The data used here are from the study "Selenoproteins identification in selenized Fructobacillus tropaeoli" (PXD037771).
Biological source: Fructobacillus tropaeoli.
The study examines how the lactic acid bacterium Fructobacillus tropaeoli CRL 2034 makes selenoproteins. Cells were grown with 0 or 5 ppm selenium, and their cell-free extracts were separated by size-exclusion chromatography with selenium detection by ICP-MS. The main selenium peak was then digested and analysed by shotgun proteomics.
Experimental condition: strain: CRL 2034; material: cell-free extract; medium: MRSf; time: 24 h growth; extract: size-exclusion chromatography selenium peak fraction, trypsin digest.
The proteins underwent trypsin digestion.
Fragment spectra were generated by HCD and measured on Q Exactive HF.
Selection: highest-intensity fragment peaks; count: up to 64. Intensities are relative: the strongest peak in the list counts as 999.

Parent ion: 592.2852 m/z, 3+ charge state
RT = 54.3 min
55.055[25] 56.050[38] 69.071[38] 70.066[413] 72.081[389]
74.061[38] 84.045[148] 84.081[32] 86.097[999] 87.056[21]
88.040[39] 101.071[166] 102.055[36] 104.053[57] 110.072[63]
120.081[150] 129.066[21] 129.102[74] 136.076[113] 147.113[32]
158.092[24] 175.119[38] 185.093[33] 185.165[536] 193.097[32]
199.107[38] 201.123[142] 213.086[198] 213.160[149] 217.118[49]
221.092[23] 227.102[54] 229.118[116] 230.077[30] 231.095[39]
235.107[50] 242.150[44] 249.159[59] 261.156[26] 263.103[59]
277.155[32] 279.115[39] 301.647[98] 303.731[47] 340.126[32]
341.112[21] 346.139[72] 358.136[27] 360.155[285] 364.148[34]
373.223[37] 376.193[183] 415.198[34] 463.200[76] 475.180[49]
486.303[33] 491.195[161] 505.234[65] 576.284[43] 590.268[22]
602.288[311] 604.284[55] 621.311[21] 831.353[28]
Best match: VIPDFMIQGGDPEGSGR
Match confidence: probable
Competing matches: none
PTMs: none
Monoisotopic mass: 1773.8356 Da
Precursor error: -1.0 ppm
Explained intensity: 75%
Cleavages seen: 6 of 16
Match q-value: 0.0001
From protein: Peptidyl-prolyl cis-trans isomerase (FTRO_0060040, A0A3F3HA30)
Location: 58-74
Organism: Fructobacillus tropaeoli
Order taken from the database: V1-I2, P3-Q8, G9-D11, G14-G16
Ion assignments: 175.12 y1, 376.19 y4, 505.23 y5, 602.29 y6, 301.65 y6++, 831.35 y9, 213.16 b2, 158.09 y1-NH3, 185.17 a2, 185.09 internal PD-CO, 199.11 internal PE-CO, 213.09 internal PD, 227.10 internal PE, 230.08 internal GGD, 235.11 internal DF-CO, 242.15 internal IQ, 263.10 internal DF, 279.12 internal FM, 358.14 internal QGGD, 360.16 internal PDF, 491.20 internal PDFM, 70.07 Imm-P, 72.08 Imm-V, 84.05 Imm-E-H2O, 86.10 Imm-L/I, 88.04 Imm-D, 101.07 Imm-Q, 102.06 Imm-E, 104.05 Imm-M, 120.08 Imm-F